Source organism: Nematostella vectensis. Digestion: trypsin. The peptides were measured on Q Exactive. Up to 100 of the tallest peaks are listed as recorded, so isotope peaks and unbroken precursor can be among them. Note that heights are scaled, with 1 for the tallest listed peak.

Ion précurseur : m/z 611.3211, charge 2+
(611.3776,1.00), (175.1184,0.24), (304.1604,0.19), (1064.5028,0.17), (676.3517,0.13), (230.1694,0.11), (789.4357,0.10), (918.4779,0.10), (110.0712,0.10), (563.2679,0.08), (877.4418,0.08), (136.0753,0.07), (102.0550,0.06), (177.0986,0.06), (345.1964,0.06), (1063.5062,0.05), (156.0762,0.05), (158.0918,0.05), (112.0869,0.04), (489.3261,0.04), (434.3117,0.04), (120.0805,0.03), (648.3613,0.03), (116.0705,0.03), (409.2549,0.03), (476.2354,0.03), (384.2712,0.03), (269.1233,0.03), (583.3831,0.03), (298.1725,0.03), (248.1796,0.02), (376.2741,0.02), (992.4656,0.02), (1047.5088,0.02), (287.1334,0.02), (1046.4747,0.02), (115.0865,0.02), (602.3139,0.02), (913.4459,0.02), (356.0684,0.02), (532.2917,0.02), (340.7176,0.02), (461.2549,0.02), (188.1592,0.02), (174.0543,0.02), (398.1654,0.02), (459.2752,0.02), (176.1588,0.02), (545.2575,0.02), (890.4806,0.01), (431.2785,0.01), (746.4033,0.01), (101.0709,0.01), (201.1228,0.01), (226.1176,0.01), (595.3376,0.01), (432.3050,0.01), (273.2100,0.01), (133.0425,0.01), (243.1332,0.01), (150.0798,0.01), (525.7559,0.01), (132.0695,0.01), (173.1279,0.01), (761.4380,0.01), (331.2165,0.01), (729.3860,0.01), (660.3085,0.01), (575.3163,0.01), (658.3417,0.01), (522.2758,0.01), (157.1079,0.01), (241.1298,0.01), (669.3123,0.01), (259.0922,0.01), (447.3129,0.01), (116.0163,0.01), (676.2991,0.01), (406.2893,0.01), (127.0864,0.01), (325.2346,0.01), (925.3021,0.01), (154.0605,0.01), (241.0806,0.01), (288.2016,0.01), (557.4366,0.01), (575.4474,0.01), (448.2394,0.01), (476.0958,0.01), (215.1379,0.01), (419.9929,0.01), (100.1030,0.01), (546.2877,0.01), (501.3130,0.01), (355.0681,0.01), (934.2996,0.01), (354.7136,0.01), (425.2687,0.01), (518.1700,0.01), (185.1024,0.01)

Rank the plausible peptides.
1) [+229.1629]-DMSLLEER, probability 0.99

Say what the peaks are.
102.0550 [E immonium], 112.0869 [R-NH3 immonium], 157.1079 [y1-H2O], 158.0918 [y1-NH3], 173.1279 [internal SL-CO], 175.1184 [y1], 201.1228 [internal SL], 215.1379 [internal LE-CO], 230.1694 [cleaved tag], 241.0806 [internal EE-H2O], 243.1332 [internal LE], 259.0922 [internal EE], 287.1334 [y2-NH3], 304.1604 [y2], 345.1964 [b1], 448.2394 [a2], 476.2354 [b2], 545.2575 [b3-H2O], 546.2877 [y4], 563.2679 [b3], 602.3139 [prec-H2O^2], 648.3613 [a4], 658.3417 [b4-H2O], 676.3517 [b4], 746.4033 [y6], 761.4380 [a5], 789.4357 [b5], 877.4418 [y7], 890.4806 [a6], 918.4779 [b6]

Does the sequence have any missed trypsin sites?
No missed cleavages.